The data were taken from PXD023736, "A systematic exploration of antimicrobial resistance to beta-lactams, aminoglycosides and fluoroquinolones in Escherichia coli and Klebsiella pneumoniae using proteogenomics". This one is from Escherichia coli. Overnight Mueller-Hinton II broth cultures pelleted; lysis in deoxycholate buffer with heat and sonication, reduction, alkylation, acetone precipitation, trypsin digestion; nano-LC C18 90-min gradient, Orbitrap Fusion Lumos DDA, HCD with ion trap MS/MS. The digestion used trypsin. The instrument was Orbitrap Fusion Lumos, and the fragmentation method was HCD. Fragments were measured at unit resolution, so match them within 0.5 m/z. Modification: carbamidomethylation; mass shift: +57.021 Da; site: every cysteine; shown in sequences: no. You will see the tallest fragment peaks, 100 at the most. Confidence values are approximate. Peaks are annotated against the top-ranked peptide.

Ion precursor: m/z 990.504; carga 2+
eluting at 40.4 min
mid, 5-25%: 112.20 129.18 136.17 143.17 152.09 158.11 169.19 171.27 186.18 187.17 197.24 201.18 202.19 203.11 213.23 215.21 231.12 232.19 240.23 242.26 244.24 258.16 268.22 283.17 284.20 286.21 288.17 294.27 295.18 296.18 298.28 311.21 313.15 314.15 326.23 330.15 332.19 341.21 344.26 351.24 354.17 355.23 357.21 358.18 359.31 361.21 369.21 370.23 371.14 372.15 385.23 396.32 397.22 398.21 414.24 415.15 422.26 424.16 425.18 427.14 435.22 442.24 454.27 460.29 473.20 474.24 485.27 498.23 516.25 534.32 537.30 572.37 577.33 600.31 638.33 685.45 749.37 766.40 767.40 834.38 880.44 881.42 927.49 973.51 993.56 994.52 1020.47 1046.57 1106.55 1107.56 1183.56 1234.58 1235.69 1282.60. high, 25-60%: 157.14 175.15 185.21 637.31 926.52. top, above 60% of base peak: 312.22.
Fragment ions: y1 +R = 175.15, y2 +H = 312.22, y3 +D = 427.14, y5 +PL = 637.31, y6 +E = 766.40, y7 +N = 880.44, y8 +I = 993.56, y9 +L = 1106.55, y10 +Q = 1234.58, b2 +AI = 185.21, b3 +T = 286.21, b4 +E = 415.15, b5 +T = 516.25, y6-NH3 = 749.37, b3-H2O = 268.22, b4-H2O = 397.22, b5-H2O = 498.23, a3 = 258.16, a2 or y1-H2O = 157.14, y5 M+1 = 638.33, y7 M+1 = 881.42, y8 M+1 = 994.52, y9 M+1 = 1107.56, y10 M+1 = 1235.69
Assignment: AITETTEQLINEPLDHR - 99%
Monoisotopic mass: 1978.9960 Da
Bond coverage: 13 of 16
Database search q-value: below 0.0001
Source protein: Siroheme synthase (cysG, P0AEA9)
Protein positions: 199-215
Organism: Escherichia coli
Residues whose order the peaks leave open: A1-I2, T6-E7, P13-L14